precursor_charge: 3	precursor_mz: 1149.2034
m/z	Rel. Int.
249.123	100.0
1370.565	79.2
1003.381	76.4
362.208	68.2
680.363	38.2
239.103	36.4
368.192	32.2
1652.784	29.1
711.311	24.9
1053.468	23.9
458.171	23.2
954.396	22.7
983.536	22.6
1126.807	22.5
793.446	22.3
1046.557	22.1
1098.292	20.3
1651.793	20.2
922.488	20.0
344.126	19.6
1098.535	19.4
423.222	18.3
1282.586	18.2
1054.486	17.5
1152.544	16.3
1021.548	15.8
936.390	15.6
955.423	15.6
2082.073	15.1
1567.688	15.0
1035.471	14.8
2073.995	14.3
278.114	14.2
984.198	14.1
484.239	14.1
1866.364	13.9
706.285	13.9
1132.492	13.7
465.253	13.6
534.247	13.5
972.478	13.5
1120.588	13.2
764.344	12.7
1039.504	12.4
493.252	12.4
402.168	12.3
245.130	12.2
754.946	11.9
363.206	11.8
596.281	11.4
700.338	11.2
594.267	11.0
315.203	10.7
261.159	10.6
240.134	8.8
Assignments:
mz,ion
239.103,y2
245.130,internal LM
249.123,b2
261.159,internal FL
278.114,internal GYG
344.126,internal PMD
362.208,b3
368.192,internal PVGN
402.168,y3
423.222,internal PEPV
458.171,internal NPMD
465.253,a4
484.239,internal KEPE
493.252,b4
596.281,internal PVGNPM
936.390,b8-H2O
954.396,b8
1003.381,y9
1035.471,b9-H2O
1053.468,b9
1152.544,b10
1370.565,y13
1651.793,b14
1652.784,b14 isotope
2073.995,b18
Possible sequences:
#1 TFLMSDC[Carbamidomethyl]VVVEIKEPEPVPVGNPMDNSGYGY selected as M+2 90%
Mods: carbamidomethylation on C7; Elemental formula: C152H231N35O50S3; Explained intensity: 59%; Backbone bonds with an ion: 11 of 30; Source protein: Chaperonin 60 subunit beta 1, chloroplastic (CPN60B1, P21240); Observed mass: 3444.588 Da (M+2 peak); Residues whose order the peaks leave open: T1-F2, S5-V8, E11-E14, P15-V18, P19-N22, P23-G28, G30-Y31

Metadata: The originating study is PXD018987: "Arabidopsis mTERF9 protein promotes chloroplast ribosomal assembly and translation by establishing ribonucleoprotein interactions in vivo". The biological source of the sample is Arabidopsis thaliana. The proteins were cleaved with trypsin. Data acquired on Q Exactive.